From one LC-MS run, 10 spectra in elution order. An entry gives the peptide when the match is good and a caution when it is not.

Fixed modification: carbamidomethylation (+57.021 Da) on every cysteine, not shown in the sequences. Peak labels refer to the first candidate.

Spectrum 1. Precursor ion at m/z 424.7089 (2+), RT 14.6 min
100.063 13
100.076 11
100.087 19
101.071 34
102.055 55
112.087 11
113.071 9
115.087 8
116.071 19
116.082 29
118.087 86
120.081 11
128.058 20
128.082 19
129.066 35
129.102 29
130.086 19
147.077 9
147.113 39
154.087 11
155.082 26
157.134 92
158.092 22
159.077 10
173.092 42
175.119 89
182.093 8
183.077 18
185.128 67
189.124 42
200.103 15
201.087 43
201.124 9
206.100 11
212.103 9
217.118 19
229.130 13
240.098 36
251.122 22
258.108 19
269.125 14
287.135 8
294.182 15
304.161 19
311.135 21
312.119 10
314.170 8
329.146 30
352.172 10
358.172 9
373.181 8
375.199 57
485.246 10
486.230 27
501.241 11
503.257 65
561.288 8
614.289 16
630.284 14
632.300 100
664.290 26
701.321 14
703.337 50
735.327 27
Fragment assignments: 102.055 = imm. E | 112.087 = imm. R-NH3 | 157.134 = a2 | 158.092 = y1-NH3 | 175.119 = y1 | 185.128 = b2 | 314.170 = b3 | 664.290 = y6 | 735.327 = y7
Suggested sequence: LAETSGDR
ID confidence: 55%
Next best: none

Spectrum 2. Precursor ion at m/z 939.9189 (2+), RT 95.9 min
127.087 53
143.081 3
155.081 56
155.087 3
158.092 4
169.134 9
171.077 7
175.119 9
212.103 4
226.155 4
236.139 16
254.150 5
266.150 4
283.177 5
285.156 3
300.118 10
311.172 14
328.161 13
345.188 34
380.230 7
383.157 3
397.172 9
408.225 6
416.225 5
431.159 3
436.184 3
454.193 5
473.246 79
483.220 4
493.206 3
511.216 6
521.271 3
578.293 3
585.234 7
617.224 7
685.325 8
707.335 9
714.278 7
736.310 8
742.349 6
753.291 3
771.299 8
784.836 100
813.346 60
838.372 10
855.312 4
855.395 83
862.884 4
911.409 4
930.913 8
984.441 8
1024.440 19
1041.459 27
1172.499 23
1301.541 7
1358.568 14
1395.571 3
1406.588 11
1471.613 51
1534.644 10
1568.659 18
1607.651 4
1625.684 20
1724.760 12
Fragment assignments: -
Suggested sequence: no confident match

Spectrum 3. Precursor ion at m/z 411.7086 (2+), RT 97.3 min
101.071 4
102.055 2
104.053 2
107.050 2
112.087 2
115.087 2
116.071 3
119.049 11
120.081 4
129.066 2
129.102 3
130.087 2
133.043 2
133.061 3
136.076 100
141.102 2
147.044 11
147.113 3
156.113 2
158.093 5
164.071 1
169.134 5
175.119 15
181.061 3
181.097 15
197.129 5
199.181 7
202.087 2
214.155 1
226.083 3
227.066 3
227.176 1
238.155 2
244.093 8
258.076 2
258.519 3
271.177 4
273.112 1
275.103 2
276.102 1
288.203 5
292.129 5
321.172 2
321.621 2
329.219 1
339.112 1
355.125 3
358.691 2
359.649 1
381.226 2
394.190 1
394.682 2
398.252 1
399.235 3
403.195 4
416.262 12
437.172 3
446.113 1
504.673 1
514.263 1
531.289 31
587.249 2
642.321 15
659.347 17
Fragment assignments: 101.071 = imm. Q | 112.087 = imm. R-NH3 | 129.066 = int GA | 136.076 = imm. Y | 158.093 = y1-NH3 | 175.119 = y1 | 226.083 = b3-H2O | 244.093 = b3 | 271.177 = y2-NH3 | 288.203 = y2 | 292.129 = int YQ | 398.252 = y3-H2O | 399.235 = y3-NH3 | 403.195 = prec-NH3 2+ | 416.262 = y3
Suggested sequence: DGAYQIR
ID confidence: 30%
Next best: none

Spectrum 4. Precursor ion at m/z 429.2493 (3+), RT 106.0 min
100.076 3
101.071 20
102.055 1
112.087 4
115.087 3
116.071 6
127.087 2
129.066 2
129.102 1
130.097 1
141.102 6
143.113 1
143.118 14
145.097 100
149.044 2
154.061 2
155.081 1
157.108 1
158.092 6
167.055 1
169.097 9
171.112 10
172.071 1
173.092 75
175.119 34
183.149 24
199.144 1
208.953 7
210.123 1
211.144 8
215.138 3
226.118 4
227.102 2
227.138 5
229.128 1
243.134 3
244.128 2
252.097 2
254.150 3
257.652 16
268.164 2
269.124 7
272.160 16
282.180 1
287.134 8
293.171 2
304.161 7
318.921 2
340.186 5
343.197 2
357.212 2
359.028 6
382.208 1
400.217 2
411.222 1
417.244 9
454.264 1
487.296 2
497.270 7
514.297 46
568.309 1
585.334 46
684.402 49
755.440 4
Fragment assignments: 102.055 = imm. E | 112.087 = imm. R-NH3 | 157.108 = y1-H2O | 158.092 = y1-NH3 | 169.097 = b2-H2O | 175.119 = y1 | 282.180 = b3-H2O | 287.134 = y2-NH3 | 293.171 = b5 2+ | 304.161 = y2 | 568.309 = b5-NH3 | 585.334 = b5 | 684.402 = b6 | 755.440 = b7
Suggested sequence: SVLREVAARER
ID confidence: 80%
Next best: none
Probable co-eluting peptide: TAVAPIER (2+, m/z 428.75): 173.092 = b2 | 272.160 = b3 | 343.197 = b4 | 417.244 = y3 | 514.297 = y4

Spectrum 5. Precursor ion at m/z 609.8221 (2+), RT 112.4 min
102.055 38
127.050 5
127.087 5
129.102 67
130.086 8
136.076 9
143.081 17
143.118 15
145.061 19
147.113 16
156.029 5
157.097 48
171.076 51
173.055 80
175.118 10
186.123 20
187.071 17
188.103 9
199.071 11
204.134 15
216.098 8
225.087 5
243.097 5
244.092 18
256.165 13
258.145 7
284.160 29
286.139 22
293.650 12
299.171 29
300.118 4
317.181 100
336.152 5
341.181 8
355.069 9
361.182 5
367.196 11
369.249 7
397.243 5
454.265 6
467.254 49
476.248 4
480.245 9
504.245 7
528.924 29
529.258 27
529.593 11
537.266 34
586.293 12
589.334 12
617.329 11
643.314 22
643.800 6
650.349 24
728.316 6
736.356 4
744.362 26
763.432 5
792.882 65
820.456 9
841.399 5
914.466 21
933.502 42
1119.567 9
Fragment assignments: 129.102 = y1-H2O | 130.086 = y1-NH3 | 147.113 = y1 | 157.097 = a2 | 284.160 = y3-NH3 | 341.181 = b4 | 650.349 = y6 | 763.432 = y7
Suggested sequence: SPGVDLFTTGPK
ID confidence: 60%
Next best: none

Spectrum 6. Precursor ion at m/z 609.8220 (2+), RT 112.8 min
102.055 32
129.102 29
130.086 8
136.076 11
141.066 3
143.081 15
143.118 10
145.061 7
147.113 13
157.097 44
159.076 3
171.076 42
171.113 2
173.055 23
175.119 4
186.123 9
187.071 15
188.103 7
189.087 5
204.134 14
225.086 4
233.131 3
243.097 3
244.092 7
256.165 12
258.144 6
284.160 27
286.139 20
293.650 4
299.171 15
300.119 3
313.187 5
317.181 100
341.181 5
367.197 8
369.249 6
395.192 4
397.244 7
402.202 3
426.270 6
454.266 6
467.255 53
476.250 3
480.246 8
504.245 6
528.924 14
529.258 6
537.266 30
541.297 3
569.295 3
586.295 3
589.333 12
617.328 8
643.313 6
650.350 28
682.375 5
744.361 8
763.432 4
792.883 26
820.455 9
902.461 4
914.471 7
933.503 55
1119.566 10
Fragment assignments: 129.102 = y1-H2O | 130.086 = y1-NH3 | 147.113 = y1 | 157.097 = a2 | 284.160 = y3-NH3 | 313.187 = a4 | 341.181 = b4 | 541.297 = a6 | 569.295 = b6 | 650.350 = y6 | 763.432 = y7
Suggested sequence: SPGVDLFTTGPK
ID confidence: 45%
Next best: none

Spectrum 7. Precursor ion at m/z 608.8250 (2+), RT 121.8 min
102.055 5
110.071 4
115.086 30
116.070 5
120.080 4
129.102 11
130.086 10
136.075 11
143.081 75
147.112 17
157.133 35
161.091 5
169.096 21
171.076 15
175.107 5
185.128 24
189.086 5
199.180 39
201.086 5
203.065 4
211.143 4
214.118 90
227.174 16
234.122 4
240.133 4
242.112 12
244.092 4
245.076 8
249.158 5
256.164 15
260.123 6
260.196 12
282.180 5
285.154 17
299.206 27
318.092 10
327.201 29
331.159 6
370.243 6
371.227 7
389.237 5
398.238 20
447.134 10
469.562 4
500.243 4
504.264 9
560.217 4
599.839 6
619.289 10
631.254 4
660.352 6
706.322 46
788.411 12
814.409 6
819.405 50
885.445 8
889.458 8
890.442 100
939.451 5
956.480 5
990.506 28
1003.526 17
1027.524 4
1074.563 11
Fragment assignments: 102.055 = imm. E | 115.086 = a2 | 129.102 = y1-H2O | 130.086 = y1-NH3 | 143.081 = b2 | 147.112 = y1 | 256.164 = b3 | 299.206 = a4 | 327.201 = b4 | 890.442 = y8 | 1074.563 = y10
Suggested sequence: AALAVLDAESEK
ID confidence: 45%
Next best: none
Probable co-eluting peptide: STAAAAEISHEK (2+, m/z 607.80): 189.086 = b2 | 260.123 = b3 | 331.159 = b4 | 500.243 = y4 | 939.451 = b10

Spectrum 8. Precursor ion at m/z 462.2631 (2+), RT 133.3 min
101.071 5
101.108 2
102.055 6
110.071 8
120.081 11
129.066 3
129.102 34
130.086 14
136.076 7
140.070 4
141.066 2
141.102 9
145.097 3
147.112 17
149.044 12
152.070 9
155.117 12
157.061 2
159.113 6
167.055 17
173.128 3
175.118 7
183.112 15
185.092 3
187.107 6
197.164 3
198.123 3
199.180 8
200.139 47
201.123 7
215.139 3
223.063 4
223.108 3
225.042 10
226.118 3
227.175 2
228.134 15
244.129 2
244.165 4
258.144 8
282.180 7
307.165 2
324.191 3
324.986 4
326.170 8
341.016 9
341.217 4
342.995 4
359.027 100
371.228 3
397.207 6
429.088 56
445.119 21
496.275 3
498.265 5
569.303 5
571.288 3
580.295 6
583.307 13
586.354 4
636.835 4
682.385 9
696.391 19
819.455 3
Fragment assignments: 101.108 = a1 | 102.055 = imm. E | 129.102 = y1-H2O | 130.086 = y1-NH3 | 147.112 = y1 | 244.165 = y2 | 258.144 = b2 | 324.191 = y3-NH3 | 341.217 = y3 | 583.307 = b5
Suggested sequence: KEVEPPPK
ID confidence: 20%
Next best: KEEVPPPK, 20%
The evidence is split between these peptides.

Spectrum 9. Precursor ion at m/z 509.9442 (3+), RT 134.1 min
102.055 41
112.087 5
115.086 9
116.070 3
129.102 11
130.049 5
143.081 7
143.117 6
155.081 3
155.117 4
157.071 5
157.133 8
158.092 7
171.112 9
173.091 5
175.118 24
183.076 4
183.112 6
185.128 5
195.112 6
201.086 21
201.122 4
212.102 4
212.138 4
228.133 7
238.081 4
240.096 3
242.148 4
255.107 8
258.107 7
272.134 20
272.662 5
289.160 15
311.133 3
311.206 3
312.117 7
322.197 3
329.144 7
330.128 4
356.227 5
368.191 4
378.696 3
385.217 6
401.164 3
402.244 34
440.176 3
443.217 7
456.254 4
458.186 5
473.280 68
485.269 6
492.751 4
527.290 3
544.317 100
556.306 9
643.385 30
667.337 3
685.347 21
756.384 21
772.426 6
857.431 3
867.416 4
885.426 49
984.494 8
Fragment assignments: 102.055 = a1 | 112.087 = imm. R-NH3 | 158.092 = y1-NH3 | 175.118 = y1 | 240.096 = b2-H2O | 258.107 = b2 | 272.662 = y5 2+ | 456.254 = y4-NH3 | 473.280 = y4 | 485.269 = int DKLQ | 527.290 = y5-NH3 | 544.317 = y5
Suggested sequence: EQGGKDKLQAQGIR
ID confidence: 60%
Next best: none

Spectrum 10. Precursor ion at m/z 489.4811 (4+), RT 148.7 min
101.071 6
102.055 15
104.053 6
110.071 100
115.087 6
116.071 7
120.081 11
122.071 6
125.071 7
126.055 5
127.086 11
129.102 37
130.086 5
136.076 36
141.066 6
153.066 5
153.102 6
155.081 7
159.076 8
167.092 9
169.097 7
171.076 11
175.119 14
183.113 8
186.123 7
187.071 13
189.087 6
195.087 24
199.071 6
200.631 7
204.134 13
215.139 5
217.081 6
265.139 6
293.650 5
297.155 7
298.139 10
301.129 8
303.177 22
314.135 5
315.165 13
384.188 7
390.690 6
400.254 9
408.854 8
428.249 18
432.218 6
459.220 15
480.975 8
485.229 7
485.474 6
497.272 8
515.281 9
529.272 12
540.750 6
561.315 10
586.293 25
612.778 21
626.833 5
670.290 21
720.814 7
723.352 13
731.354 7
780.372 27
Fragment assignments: 101.071 = imm. Q | 102.055 = imm. E | 110.071 = imm. H | 127.086 = int GP-CO | 136.076 = imm. Y | 155.081 = int GP | 159.076 = int GE-CO | 167.092 = int HG-CO | 169.097 = b2-NH3 | 171.076 = int ST-H2O | 175.119 = y1 | 186.123 = b2 | 187.071 = int GE | 189.087 = int ST | 195.087 = int HG | 265.139 = y4 2+ | 293.650 = y5 2+ | 297.155 = b3-H2O | 298.139 = b3-NH3 | 301.129 = int YH | 303.177 = y2 | 315.165 = b3 | 390.690 = y7 2+ | 400.254 = a4 | 408.854 = y11 3+ | 428.249 = b4 | 432.218 = y3 | 459.220 = y8 2+ | 497.272 = b5-H2O | 515.281 = b5 | 529.272 = y4 | 540.750 = y9 2+ | 586.293 = y5 | 612.778 = y11 2+ | 723.352 = y6 | 780.372 = y7
Suggested sequence: KGEISTNGSYHGHGPEQR picked at isotope +1
ID confidence: 90%
Next best: none
PTMs: none | Monoisotopic mass: 1952.9089 Da | Bonds covered: 14 of 17

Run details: Protein cleavage by trypsin. Measurements were performed with Q Exactive as the instrument.